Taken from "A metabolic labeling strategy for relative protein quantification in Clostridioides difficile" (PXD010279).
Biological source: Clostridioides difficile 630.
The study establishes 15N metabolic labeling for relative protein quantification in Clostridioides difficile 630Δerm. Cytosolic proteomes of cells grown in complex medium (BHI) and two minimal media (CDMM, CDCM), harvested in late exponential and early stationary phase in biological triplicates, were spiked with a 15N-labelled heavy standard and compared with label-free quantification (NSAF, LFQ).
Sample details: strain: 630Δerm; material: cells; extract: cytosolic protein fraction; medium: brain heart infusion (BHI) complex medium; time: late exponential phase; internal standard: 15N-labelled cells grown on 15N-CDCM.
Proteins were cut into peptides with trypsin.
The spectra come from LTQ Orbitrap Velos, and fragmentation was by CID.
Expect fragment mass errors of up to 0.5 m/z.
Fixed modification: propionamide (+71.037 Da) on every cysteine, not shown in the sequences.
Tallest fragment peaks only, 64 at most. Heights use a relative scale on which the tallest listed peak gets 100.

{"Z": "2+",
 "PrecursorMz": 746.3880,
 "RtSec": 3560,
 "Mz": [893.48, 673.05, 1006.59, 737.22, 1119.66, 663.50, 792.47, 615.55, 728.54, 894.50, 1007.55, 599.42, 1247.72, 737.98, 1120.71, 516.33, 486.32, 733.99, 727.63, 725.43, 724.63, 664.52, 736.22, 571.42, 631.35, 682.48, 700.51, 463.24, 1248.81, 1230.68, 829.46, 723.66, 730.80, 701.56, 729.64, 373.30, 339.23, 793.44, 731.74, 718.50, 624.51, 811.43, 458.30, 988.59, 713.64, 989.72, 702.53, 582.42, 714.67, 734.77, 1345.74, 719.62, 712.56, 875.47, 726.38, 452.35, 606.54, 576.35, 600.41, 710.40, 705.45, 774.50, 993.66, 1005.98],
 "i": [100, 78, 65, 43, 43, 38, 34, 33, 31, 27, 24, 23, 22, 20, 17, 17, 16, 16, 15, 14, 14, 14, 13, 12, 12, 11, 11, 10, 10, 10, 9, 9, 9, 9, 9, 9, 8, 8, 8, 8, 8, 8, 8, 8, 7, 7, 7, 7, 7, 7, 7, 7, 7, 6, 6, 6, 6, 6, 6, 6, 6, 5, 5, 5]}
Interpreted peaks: 463.24 is y4, 576.35 is y5 +I, 663.50 is y6 +S, 792.47 is y7 +E, 893.48 is y8 +T, 1006.59 is y9 +L, 1119.66 is y10 +L, 1247.72 is y11 +Q, 624.51 is y11^2, 673.05 is y12^2 +P, 373.30 is b3 +FPQ, 486.32 is b4 +L, 599.42 is b5 +L, 700.51 is b6 +T, 829.46 is b7 +E, 1230.68 is b11, 1345.74 is b12 +D, 774.50 is y7-H2O, 875.47 is y8-H2O, 988.59 is y9-H2O, 615.55 is y11-H2O^2, 582.42 is b5-NH3, 682.48 is b6-H2O, 811.43 is b7-H2O, 458.30 is a4, 571.42 is a5, 737.22 is prec-H2O^2, 600.41 is b5+i, 664.52 is y6+i, 793.44 is y7+i, 894.50 is y8+i, 1007.55 is y9+i, 1120.71 is y10+i, 1248.81 is y11+i
Top hit: FPQLLTESINSDK, confident
PTMs: none; Explained intensity: 71%; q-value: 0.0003; Protein match: tRNA-2-methylthio-N(6)-dimethylallyladenosine synthase (miaB, Q187U6); Species: Clostridioides difficile; Order not fixed by the main ion series: N10-S11